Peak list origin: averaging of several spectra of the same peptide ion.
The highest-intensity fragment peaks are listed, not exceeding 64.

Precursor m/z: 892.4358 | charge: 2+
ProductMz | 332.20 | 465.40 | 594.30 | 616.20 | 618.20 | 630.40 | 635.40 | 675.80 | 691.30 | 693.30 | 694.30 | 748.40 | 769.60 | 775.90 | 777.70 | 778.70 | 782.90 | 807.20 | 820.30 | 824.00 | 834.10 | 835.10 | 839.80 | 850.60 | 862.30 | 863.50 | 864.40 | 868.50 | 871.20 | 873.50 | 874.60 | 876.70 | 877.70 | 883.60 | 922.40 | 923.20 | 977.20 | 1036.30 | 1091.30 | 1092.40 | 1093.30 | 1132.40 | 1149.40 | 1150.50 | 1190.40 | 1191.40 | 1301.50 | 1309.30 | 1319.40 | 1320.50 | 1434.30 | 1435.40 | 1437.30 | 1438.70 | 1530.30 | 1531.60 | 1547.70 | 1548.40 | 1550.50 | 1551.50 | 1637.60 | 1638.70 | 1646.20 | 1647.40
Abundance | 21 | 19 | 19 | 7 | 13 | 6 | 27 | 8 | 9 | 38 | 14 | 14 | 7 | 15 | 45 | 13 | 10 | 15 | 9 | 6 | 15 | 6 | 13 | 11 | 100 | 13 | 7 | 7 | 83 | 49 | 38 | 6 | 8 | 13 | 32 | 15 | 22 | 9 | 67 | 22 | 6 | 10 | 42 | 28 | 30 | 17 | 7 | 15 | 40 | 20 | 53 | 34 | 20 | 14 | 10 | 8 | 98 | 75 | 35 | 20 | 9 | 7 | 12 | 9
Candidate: HVIDEVNDNIC(+57.02)QISK - 0.99
Monoisotopic mass: 1782.8570 Da
Bonds covered: 14 of 14
Protein's organism: Schizosaccharomyces pombe
Peaks accounted for:
635.40 → y5
748.40 → y6
862.30 → y7
977.20 → y8
1091.30 → y9
1190.40 → y10
1319.40 → y11
1434.30 → y12
1547.70 → y13
824.00 → y14^2+
594.30 → b5
693.30 → b6
807.20 → b7
922.40 → b8
1036.30 → b9
1149.40 → b10
1309.30 → b11
1437.30 → b12
1550.50 → b13
775.90 → b13^2+
1637.60 → b14
618.20 → y5-NH3
1301.50 → y11-H2O
332.20 → b3-H2O
1132.40 → b10-NH3
883.60 → prec-H2O^2+
694.30 → b6 isotope
1092.40 → y9 isotope
1150.50 → b10 isotope
1191.40 → y10 isotope
1320.50 → y11 isotope
1435.40 → y12 isotope
1551.50 → b13 isotope
1638.70 → b14 isotope

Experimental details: In terms of species, the sample is from Schizosaccharomyces pombe. Fragmentation type: CID. Fragment m/z values are accurate only to about 0.5.